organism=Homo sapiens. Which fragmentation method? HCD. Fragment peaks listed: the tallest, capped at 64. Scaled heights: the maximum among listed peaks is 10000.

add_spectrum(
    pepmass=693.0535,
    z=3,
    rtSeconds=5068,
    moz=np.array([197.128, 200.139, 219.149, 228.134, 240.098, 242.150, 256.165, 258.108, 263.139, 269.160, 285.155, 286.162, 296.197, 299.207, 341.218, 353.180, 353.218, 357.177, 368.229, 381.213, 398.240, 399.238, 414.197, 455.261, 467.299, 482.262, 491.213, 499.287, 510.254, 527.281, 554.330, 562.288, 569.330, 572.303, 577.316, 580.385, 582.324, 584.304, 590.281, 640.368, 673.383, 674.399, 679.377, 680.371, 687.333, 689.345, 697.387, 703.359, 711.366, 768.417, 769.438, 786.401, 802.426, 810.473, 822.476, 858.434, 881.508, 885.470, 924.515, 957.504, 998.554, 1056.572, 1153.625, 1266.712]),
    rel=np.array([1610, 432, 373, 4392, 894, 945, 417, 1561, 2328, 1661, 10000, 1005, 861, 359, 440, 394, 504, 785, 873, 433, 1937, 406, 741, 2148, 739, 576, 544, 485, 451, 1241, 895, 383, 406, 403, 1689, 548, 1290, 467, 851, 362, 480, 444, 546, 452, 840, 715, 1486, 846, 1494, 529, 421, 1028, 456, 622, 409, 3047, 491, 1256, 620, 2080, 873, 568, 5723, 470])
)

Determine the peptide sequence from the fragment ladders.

Converting the precursor at m/z 693.0535 (3+) to neutral mass gives 2076.139 Da.

y series, read from the C-terminus, starting from water plus a proton (19.018):
y2 269.160: +250.142 = maybe H + L/I; order not shown
y3 368.229: +99.069 = V
y4 467.299: +99.070 = V
y5 582.324: +115.025 = D
y6 711.366: +129.042 = E
y7 858.434: +147.068 = F
y8 957.504: +99.070 = V
y9 1056.572: +99.068 = V
y10 1153.625: +97.053 = P
y11 1266.712: +113.087 = L/I
Final y -> MH+: 810.43 = a gap that this step does not resolve

b ions: N-terminus first, starting mass one proton (1.007):
b2 228.134: +227.127 = maybe A + R, or L/I + N, or Q + V; order not shown
b3 285.155: +57.021 = G
b4 398.240: +113.085 = L/I
b5 455.261: +57.021 = G
b6 554.330: +99.069 = V
b 924.515: +370.185 = a gap that this step does not resolve

Between the cleavages of b 554.330 and y 1266.712, by the precursor mass: 257.11 = maybe A + W, or E + Q; order not shown

Together the steps give [227.127]GLGV[257.11]LPVVFEDVV[250.142], with each open stretch written as its mass. L = Leu or Ile.

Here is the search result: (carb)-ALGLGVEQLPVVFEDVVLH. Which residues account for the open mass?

227.127 Da is (carb)-AL, whose residues add up to 227.127.
257.11 Da is EQ, whose residues add up to 257.101.
250.142 Da is LH, whose residues add up to 250.143.
The whole peptide comes to 2076.126 Da, against 2076.139 measured.

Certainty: good
Fragment ions:
285.16	b3
1153.63	y10
228.13	b2
858.43	y7
455.26	b5
957.50	y8
398.24	b4
577.32	y10^2
269.16	y2
197.13	internal PV
258.11	internal EQ
711.37	y6
582.32	y5
242.15	internal QL
554.33	b6
240.10	internal EQ-H2O
368.23	y3
296.20	internal PVV
687.33	internal PVVFED
357.18	internal VEQ
414.20	internal GVEQ
467.30	y4
924.52	b9
1056.57	y9
491.21	internal VFED
1266.71	y11
341.22	internal LGLG
200.14	a2
572.30	internal PVVFE